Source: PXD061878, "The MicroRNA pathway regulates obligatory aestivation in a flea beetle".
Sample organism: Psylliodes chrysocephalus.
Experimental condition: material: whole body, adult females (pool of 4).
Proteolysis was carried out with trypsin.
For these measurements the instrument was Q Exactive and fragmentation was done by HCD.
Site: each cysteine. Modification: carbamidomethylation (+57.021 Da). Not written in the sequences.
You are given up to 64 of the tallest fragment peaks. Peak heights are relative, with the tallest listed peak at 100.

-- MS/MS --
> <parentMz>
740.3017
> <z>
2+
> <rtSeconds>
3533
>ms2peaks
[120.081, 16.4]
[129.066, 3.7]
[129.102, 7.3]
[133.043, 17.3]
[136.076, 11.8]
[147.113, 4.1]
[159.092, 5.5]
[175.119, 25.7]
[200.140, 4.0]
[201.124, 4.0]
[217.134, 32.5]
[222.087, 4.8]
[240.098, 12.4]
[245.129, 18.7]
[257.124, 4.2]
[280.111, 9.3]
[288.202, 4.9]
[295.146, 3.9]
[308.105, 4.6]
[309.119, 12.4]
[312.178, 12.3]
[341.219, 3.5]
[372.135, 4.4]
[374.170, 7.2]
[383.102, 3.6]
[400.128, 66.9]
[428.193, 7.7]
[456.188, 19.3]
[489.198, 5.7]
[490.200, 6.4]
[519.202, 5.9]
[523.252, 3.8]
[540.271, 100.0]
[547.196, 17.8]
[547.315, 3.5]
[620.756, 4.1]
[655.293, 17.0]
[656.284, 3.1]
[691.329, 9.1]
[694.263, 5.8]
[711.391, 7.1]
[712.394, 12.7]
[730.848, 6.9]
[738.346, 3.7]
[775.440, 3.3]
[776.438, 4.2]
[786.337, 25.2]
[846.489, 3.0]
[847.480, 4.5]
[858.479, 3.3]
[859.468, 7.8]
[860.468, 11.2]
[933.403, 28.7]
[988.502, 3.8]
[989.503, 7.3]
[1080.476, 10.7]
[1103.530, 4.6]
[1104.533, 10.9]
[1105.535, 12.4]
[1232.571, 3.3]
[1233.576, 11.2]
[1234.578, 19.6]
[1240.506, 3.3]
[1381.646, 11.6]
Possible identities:
#1 (-17.03)-QQCFFMDPMHR, confident
Chemical formula: C64H90N18O17S3
Calculated monoisotopic mass: 1478.5893 Da
Matched intensity: 54%
Backbone bonds with an ion: 8 of 10
Organism: Psylliodes chrysocephalus
Precursor neutral mass: 1478.589 Da
Fragment ions: 120.08: Imm-F; 133.04: Imm-C(cam); 175.12: y1; 222.09: b2-H2O; 240.10: b2; 280.11: CF-CO internal; 295.15: FF internal; 308.11: CF internal; 312.18: y2; 372.14: a3; 383.10: b3-NH3; 400.13: b3; 519.20: a4; 540.27: y4; 547.20: b4; 620.76: y9++; 655.29: y5; 694.26: b5; 786.34: y6; 933.40: y7; 1080.48: y8; 1240.51: y9